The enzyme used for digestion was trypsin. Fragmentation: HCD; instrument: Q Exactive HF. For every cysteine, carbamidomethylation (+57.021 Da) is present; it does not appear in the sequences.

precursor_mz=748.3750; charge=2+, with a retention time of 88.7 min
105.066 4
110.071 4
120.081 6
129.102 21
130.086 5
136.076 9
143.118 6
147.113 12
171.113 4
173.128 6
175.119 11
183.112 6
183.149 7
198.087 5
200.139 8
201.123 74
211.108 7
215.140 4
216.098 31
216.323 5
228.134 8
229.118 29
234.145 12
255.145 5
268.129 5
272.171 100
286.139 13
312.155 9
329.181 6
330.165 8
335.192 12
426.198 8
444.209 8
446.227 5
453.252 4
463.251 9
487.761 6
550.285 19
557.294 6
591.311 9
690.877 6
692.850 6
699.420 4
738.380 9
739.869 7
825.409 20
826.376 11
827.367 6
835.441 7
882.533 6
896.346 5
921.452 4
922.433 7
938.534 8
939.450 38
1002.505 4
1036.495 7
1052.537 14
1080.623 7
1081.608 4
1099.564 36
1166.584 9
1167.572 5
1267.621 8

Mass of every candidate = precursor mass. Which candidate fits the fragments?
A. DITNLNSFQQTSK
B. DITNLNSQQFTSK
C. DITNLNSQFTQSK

A. Matched b and y ions: 15 for A, 13 for B and 13 for C.

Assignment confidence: 99%
Ions assigned: 120.081: F immonium, 129.102: y1-H2O, 130.086: y1-NH3, 147.113: y1, 198.087: internal TN-H2O, 200.139: internal NL-CO, 201.123: a2, 211.108: b2-H2O, 215.140: internal IT, 216.098: internal TN, 228.134: internal NL, 229.118: b2, 234.145: y2, 312.155: b3-H2O, 329.181: internal ITN, 330.165: b3, 335.192: y3, 426.198: b4-H2O, 444.209: b4, 446.227: y4-NH3, 463.251: y4, 557.294: b5, 591.311: y5, 738.380: y6, 825.409: y7, 922.433: y8-NH3, 939.450: y8, 1052.537: y9, 1166.584: y10, 1267.621: y11